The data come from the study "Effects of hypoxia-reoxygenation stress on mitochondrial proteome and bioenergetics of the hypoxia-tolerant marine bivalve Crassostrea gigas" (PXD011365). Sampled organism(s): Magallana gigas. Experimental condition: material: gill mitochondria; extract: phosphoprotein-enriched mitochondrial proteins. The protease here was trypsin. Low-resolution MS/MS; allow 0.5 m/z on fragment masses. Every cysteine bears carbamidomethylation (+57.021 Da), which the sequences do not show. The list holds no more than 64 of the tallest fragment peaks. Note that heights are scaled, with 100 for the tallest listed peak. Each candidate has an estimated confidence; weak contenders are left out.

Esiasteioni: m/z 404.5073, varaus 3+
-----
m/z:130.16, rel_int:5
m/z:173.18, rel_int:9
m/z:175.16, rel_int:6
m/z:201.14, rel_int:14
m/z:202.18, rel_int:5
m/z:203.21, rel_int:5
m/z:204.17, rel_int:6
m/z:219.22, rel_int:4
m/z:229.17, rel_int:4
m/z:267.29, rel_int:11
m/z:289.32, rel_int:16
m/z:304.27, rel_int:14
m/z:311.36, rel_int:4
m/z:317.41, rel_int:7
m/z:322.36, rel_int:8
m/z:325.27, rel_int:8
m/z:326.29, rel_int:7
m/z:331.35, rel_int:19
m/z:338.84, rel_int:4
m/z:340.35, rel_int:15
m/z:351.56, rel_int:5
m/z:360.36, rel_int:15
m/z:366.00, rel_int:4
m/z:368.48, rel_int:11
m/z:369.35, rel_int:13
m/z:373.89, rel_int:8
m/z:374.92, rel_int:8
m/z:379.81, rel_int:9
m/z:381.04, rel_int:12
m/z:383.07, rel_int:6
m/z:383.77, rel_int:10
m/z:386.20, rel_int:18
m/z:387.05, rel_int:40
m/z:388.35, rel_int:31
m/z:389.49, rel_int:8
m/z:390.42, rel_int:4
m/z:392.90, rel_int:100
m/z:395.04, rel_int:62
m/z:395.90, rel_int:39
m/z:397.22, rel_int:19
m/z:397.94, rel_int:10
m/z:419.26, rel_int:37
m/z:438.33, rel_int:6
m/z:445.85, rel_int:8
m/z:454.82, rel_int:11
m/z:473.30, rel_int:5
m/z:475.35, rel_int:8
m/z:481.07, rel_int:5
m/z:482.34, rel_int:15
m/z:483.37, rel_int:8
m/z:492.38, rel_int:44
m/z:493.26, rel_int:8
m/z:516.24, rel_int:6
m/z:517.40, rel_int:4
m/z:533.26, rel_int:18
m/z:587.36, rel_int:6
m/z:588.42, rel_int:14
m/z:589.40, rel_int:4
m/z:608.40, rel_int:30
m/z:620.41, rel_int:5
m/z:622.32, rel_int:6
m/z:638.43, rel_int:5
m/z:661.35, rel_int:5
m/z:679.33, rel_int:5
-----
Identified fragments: [(175.16, "y1"), (267.29, "y4++ or b2"), (304.27, "y2"), (331.35, "b5-H2O++"), (340.35, "b5++"), (360.36, "y5++"), (388.35, "b6-H2O++"), (397.22, "b6++"), (419.26, "y3"), (445.85, "b7-H2O++"), (454.82, "b7++"), (473.30, "y7++"), (533.26, "y4"), (679.33, "b5")]
Best match: EHPEWNDER
Match probability: 99%
Modified residues: none | Calculated monoisotopic mass: 1210.5003 Da | Precursor error: -0.2 ppm | Matched intensity: 25% | Cleavages seen: 6 of 8 | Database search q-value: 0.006 | Order taken from the database: E1-H2, P3-E4